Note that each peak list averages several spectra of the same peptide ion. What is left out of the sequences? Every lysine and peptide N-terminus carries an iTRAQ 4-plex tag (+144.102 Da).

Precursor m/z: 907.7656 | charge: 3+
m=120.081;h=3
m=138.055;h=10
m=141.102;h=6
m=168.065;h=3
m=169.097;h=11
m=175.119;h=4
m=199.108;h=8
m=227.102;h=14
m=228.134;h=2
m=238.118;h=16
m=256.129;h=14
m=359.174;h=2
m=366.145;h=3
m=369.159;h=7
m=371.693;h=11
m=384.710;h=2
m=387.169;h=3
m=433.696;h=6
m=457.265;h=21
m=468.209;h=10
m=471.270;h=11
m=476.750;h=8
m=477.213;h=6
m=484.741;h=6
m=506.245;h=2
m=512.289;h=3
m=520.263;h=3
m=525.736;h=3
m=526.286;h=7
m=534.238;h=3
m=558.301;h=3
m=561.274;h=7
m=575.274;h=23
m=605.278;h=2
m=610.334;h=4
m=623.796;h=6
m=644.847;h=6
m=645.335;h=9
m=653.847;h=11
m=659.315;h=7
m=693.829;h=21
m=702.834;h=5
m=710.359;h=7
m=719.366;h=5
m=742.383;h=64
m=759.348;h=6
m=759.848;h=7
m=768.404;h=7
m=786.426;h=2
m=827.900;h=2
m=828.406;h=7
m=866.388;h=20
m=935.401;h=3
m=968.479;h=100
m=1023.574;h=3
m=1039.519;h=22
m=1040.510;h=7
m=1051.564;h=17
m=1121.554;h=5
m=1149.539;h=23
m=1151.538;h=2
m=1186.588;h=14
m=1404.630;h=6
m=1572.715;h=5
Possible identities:
1) SRS[+79.9663]PVDSPVPASMFAPEPSSPGAAR: 80%
2) S[+79.9663]RSPVDSPVPASMFAPEPSSPGAAR: 15%
Peak labels for the leading candidate:
  120.081 imm F
  141.102 internal PA-CO
  169.097 internal PA
  175.119 y1
  199.108 internal PE-CO
  227.102 internal PE
  238.118 internal PAS-H2O
  256.129 internal PAS
  366.145 internal SMF
  371.693 y8(2+)
  384.710 b6-H3PO4(2+)
  387.169 internal PASM
  433.696 b6(2+)
  457.265 b3-H3PO4
  468.209 b7-H2O(2+)
  471.270 y5
  476.750 b8-H3PO4(2+)
  477.213 b7(2+)
  484.741 y10(2+)
  520.263 y11(2+)
  525.736 b8(2+)
  526.286 b9-H3PO4(2+)
  534.238 internal PASMF
  558.301 y6
  575.274 b9(2+)
  605.278 internal PASMFA
  610.334 b11-H3PO4(2+)
  623.796 b10(2+)
  645.335 y7
  653.847 b12-H3PO4(2+)
  659.315 b11(2+)
  693.829 b12-H2O(2+)
  702.834 b12(2+)
  719.366 b13-H3PO4(2+)
  742.383 y8
  759.348 b13-H2O(2+)
  759.848 b13-NH3(2+)
  768.404 b6-H3PO4
  827.900 y17-NH3(2+)
  828.406 b15-H3PO4(2+)
  866.388 b6
  935.401 b7-H2O
  968.479 y10
  1039.519 y11
  1040.510 y11 13C
  1051.564 b9-H3PO4
  1121.554 a9
  1149.539 b9
  1186.588 y12
  1404.630 b12
  1572.715 y16

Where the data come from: Species sampled: Mus musculus. Fragmented by HCD.